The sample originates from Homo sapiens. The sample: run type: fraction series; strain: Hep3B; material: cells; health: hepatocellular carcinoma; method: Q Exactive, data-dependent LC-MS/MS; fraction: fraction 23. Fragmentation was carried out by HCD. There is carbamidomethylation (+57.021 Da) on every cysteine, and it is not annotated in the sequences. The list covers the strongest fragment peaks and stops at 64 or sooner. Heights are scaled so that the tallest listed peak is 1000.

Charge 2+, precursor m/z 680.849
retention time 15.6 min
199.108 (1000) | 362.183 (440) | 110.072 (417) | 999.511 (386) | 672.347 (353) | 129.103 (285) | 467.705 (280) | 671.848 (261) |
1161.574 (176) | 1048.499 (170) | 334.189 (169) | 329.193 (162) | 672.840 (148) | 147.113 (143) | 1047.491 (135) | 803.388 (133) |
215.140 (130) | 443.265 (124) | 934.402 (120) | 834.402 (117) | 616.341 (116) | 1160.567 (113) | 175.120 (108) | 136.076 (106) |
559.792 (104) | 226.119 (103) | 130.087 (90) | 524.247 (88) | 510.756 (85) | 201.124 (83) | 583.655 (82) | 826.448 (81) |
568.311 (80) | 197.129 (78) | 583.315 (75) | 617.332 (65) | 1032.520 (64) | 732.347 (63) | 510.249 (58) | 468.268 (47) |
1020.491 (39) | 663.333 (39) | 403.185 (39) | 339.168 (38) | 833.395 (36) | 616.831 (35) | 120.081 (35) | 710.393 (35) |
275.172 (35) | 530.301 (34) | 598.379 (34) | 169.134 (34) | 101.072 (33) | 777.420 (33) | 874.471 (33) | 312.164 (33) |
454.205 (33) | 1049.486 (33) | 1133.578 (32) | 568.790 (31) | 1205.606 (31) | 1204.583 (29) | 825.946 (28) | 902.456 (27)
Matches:
- (-17.03)-QLHPVADSSPAGAK 99%
Calculated mass: 1359.6783 Da
Share of listed intensity explained: 45%
Cleavages seen: 10 of 13
Protein match: BPTF-associated chromatin complex component 1 (BACC1, Q8IXM2)
Neutral mass: 1359.683 Da
Order taken from the database: Q1-L2, P10-A11, G12-A13
Annotated peaks: 101.072 immonium Q, 110.072 immonium H, 129.103 y1-H2O+, 130.087 y1-NH3+, 147.113 y1+, 197.129 a2+, 201.124 y2-NH3+, 226.119 internal PAG, 275.172 y3+, 334.189 a3+, 362.183 b3+, 443.265 y5+, 530.301 y6+, 559.792 y12-H2O++, 568.790 y12++, 617.332 y7+, 671.848 precursor-H2O++, 672.347 precursor-H2O++ M+1, 732.347 y8+, 803.388 y9+, 902.456 y10+, 999.511 y11+